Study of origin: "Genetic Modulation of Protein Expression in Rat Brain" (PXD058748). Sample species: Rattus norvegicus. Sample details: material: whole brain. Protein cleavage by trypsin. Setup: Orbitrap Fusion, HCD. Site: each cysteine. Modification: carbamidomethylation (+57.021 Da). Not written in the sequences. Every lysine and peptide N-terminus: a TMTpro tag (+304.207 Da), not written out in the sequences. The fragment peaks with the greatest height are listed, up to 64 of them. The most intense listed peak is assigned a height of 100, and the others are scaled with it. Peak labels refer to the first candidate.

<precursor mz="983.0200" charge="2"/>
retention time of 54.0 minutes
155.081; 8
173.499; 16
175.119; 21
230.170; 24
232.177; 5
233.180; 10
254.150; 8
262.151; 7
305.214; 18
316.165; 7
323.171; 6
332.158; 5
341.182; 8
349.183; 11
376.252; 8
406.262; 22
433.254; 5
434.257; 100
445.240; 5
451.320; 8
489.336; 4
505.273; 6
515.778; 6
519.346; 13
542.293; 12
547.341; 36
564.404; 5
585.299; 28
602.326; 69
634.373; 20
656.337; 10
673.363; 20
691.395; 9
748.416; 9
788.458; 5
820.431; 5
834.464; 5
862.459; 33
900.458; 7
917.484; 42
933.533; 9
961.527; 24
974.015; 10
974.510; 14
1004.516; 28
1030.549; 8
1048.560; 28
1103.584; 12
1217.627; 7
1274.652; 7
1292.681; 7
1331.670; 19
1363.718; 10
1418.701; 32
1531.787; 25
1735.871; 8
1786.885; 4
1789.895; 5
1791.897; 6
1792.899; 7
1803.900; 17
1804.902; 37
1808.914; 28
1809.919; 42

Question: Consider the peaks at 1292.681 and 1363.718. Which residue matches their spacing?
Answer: Peak-to-peak difference 71.037; matches alanine (A), residue mass 71.037.

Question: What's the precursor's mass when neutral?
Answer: 1964.025 Da, from (m/z − 1.00728) × 2.

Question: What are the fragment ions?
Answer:
y1 +R: 175.119
y2 +S: 262.151
y3 +S: 349.183
y5 +GV: 505.273
y6 +P: 602.326
y7 +A: 673.363
y8 +F: 820.431
y9 +P: 917.484
y10 +S: 1004.516
y11 +V: 1103.584
y12 +N: 1217.627
y13 +G: 1274.652
y14 +G: 1331.670
y15 +S: 1418.701
y16 +I: 1531.787
b1 +E: 434.257
b2 +I: 547.341
b3 +S: 634.373
b4 +G: 691.395
b5 +G: 748.416
b6 +N: 862.459
b7 +V: 961.527
b8 +S: 1048.560
b10 +PF: 1292.681
b11 +A: 1363.718
y3-NH3: 332.158
y6-NH3: 585.299
y7-NH3: 656.337
y9-NH3: 900.458
b8-H2O: 1030.549
a1: 406.262
a2: 519.346
a6: 834.464
a7: 933.533
p-H2O^2: 974.015
p-NH3^2: 974.510
internal PG: 155.081
internal PGV: 254.150
internal PFA: 316.165
internal PGVS: 341.182
cleaved tag: 305.214

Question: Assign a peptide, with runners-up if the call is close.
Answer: EISGGNVSPFAPGVSSR
Estimated confidence: 99%

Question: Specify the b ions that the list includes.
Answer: b1, b2, b3, b4, b5, b6, b7, b8, b10 and b11.

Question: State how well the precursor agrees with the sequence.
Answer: That is an error of -1.7 ppm, since the calculated m/z is 983.0217.

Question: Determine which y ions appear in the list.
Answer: y1, y2, y3, y5, y6, y7, y8, y9, y10, y11, y12, y13, y14, y15 and y16.